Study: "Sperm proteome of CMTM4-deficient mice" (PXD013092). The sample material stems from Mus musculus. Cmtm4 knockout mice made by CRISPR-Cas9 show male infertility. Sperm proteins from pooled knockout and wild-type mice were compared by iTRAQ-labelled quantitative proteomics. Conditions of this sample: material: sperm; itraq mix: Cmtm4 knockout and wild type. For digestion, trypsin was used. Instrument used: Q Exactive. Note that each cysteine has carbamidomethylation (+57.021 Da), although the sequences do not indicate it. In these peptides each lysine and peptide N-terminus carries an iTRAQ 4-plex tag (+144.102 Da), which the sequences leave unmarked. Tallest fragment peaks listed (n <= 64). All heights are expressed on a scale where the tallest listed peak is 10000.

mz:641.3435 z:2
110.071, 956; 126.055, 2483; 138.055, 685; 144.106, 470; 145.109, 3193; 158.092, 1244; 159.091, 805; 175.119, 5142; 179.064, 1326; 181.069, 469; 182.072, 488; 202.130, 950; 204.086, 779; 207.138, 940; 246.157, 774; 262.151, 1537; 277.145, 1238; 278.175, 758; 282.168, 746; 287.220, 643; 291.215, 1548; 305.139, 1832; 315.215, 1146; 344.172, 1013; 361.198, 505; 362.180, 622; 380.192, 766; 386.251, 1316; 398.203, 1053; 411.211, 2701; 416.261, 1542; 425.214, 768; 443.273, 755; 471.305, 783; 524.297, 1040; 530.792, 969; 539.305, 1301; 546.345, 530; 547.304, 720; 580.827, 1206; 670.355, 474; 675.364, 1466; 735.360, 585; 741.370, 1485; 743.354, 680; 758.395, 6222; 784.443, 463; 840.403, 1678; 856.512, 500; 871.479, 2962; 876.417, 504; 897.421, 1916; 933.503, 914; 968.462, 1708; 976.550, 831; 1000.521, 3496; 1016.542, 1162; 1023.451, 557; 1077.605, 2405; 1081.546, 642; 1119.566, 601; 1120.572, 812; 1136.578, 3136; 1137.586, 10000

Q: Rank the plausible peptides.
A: HEIPTAQWR
ID confidence: 99%
Other contenders: nothing close

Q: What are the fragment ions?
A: 175.119 is y_1 | 361.198 is y_2 | 758.395 is y_6 | 871.479 is y_7 | 1000.521 is y_8 | 282.168 is b_1 | 411.211 is b_2 | 524.297 is b_3 | 158.092 is y_1-NH3 | 344.172 is y_2-NH3 | 741.370 is y_6-NH3 | 398.203 is PTAQ internal | 110.071 is Imm-H | 159.091 is Imm-W | 145.109 is intact tag

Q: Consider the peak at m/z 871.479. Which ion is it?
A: Assignment for m/z 871.479: y_7, i.e. the last 7 residues (IPTAQWR), charge 1+.

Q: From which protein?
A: Trifunctional purine biosynthetic protein adenosine-3 (Gart, Q64737), residues 117 to 125.